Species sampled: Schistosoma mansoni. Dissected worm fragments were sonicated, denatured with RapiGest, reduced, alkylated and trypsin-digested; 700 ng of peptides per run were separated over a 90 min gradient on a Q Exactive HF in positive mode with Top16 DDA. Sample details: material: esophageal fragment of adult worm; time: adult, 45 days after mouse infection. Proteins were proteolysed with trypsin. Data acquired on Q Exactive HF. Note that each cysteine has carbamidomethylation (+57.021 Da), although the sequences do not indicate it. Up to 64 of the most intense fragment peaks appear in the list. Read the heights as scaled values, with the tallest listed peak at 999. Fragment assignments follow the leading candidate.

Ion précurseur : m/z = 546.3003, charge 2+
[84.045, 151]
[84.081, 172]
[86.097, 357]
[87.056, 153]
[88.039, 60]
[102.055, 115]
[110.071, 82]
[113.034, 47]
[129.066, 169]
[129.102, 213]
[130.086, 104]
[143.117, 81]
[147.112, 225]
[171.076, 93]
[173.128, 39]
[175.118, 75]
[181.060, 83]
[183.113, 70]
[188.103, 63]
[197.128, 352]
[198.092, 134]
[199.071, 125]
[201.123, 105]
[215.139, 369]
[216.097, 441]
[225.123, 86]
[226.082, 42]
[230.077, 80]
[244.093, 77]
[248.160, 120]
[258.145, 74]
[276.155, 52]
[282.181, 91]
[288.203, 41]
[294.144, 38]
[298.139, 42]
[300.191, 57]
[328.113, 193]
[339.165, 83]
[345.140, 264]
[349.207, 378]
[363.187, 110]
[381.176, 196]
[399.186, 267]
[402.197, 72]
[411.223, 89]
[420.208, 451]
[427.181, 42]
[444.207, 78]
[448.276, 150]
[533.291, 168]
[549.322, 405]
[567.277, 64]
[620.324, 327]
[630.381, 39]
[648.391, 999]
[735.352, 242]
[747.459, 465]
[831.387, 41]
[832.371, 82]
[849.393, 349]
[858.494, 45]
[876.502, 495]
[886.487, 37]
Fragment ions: 147.112 (y1 +K), 248.160 (y2 +T), 349.207 (y3 +T), 448.276 (y4 +V), 549.322 (y5 +T), 648.391 (y6 +V), 747.459 (y7 +V), 876.502 (y8 +E), 216.097 (b2 +TN), 345.140 (b3 +E), 444.207 (b4 +V), 129.102 (y1-H2O), 130.086 (y1-NH3), 630.381 (y6-H2O), 858.494 (y8-H2O), 199.071 (b2-NH3), 328.113 (b3-NH3), 427.181 (b4-NH3), 188.103 (a2), 173.128 (int(VT-CO)), 183.113 (int(VT-H2O)), 201.123 (int(VT)), 226.082 (int(NE-H2O)), 244.093 (int(NE)), 282.181 (int(VVT-H2O)), 300.191 (int(VVT)), 84.045 (immonium E-H2O), 84.081 (immonium K-NH3), 87.056 (immonium N), 102.055 (immonium E)
Top candidate: TNEVVTVTTK
Assignment confidence: 0.99
Error: -0.9 ppm | Bonds covered: 8 of 9 | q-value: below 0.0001 | Species: Schistosoma mansoni | Observed mass: 1090.586 Da | Residues the ladder does not order: T1-N2
Looks chimeric with: ELNDSLGSEK (2+, m/z 546.26): 276.155 (y2), 363.187 (y3), 420.208 (y4), 533.291 (y5), 620.324 (y6), 735.352 (y7), 849.393 (y8)